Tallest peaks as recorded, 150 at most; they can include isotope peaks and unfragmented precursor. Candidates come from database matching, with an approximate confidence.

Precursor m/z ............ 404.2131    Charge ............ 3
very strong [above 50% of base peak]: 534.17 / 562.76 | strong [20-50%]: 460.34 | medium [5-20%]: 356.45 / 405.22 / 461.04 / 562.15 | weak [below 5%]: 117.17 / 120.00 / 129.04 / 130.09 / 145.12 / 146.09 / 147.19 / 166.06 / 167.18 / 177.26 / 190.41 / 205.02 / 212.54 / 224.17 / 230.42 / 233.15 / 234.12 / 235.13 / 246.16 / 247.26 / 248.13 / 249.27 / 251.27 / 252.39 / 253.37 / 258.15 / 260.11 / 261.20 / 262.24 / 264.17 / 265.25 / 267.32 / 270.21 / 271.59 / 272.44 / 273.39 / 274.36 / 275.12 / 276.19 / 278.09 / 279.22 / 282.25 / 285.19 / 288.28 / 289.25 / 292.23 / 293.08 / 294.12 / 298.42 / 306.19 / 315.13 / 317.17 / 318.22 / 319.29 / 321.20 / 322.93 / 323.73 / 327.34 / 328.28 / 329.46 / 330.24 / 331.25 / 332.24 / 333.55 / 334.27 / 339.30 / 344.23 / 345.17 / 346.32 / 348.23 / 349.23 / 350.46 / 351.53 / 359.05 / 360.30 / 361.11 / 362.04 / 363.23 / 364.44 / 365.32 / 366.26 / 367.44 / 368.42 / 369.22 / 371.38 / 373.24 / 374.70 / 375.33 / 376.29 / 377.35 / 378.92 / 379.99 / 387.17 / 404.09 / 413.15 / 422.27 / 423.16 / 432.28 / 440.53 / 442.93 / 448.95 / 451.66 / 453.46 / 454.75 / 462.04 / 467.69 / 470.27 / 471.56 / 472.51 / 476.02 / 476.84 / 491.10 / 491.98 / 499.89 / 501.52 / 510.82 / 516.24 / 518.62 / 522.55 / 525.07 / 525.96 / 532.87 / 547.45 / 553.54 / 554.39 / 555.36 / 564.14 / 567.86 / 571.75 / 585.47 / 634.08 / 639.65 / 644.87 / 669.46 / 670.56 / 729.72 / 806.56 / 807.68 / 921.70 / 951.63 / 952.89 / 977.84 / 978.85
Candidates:
1. SGFLHDFFIK 99%
Mods: none | Bond coverage: 5 of 9 | Protein: Bactericidal permeability-increasing protein (BPIFCB, A0A8V0YZ43) | Location: 167-176 | Organism: Gallus gallus | Order not shown by the fragments: D6-K10
Assignments:
669.46  y5+
806.56  y6+
460.34  y7++
534.17  y8++
356.45  y8+++
562.76  y9++
145.12  b2+
292.23  b3+
271.59  b5++
377.35  a4+
120.00  imm. F
807.68  y6+ iso1

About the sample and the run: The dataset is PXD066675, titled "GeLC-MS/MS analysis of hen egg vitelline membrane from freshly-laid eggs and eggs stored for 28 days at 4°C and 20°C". The sample under study is from Gallus gallus. Sample details: strain: Lohmann Tradition laying hens; material: egg vitelline membrane; time: 28 days storage; treatment: storage at 20 °C. The protease used was trypsin. Note that the instrument was LTQ Orbitrap Velos. MS2 resolution: low (0.5 m/z tolerance).